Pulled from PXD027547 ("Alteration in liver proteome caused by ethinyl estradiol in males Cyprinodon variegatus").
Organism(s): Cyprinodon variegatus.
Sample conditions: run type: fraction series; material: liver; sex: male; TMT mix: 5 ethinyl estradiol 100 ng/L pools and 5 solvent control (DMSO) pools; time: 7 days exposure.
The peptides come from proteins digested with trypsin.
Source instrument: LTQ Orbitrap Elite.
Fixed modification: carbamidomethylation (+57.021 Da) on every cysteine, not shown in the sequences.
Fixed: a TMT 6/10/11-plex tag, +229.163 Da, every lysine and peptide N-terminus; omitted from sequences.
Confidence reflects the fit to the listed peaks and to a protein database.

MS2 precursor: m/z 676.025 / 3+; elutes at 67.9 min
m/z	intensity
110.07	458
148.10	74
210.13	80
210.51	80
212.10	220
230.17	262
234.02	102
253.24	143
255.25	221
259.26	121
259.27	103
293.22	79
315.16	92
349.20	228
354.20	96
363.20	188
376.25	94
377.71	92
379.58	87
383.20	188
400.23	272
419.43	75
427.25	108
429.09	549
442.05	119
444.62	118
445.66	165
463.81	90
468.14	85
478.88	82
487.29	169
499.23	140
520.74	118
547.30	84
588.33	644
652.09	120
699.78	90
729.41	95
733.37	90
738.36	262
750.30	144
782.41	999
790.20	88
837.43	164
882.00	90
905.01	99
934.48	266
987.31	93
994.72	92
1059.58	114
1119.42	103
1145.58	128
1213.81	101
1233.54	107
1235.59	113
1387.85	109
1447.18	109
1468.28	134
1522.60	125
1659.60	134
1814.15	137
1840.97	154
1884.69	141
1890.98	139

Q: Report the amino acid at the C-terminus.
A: Arginine (R)

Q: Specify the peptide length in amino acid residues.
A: Peptide length = 16 residues.

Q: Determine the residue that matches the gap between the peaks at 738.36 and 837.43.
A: That is a gap of 99.07, so it matches valine (V) (residue mass 99.07).

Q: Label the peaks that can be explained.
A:
* 400.23 = y3 +PQR
* 738.36 = y6 +NSH
* 837.43 = y7 +V
* 934.48 = y8 +P
* 1145.58 = y10 +PN
* 487.29 = b2 +WA
* 588.33 = b3 +T
* 363.20 = b4^2 +H
* 782.41 = b5 +G
* 383.20 = y3-NH3
* 354.20 = b4-H2O^2
* 110.07 = immonium H
* 230.17 = cleaved tag

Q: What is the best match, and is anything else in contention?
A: WATHGVPNPVNSHPQR (confidence 99%)

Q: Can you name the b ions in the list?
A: b2, b3, b4 and b5.

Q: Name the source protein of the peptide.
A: glutamine--fructose-6-phosphate transaminase (isomerizing) (A0A3Q2FRW6), residues 96 to 111.

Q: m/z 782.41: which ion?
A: m/z 782.41 is assigned as b5, that is, the first 5 residues (WATHG), charge 1+.